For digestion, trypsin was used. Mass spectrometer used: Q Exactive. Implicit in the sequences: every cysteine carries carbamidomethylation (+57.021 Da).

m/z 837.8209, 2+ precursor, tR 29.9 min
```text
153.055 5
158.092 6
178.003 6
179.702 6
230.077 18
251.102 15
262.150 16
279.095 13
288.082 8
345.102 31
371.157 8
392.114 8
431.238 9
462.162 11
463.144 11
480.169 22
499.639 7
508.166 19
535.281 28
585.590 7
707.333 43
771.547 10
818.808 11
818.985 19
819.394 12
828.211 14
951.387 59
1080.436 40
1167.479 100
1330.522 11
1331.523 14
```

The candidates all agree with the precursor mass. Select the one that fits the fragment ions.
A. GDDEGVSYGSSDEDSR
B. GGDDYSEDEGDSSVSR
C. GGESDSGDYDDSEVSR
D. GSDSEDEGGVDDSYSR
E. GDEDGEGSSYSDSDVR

The answer is B, GGDDYSEDEGDSSVSR. Matched b and y fragment ions: 2 for A, 10 for B, 1 for C, 1 for D and 0 for E.

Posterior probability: 0.99
Assignments: 262.150 = y2, 535.281 = y5, 707.333 = y7, 951.387 = y9, 1080.436 = y10, 1167.479 = y11, 1330.522 = y12, 230.077 = b3, 345.102 = b4, 508.166 = b5, 158.092 = y1-NH3, 480.169 = a5, 251.102 = int. YS, 279.095 = int. DY, 288.082 = int. GDD, 1331.523 = y12 13C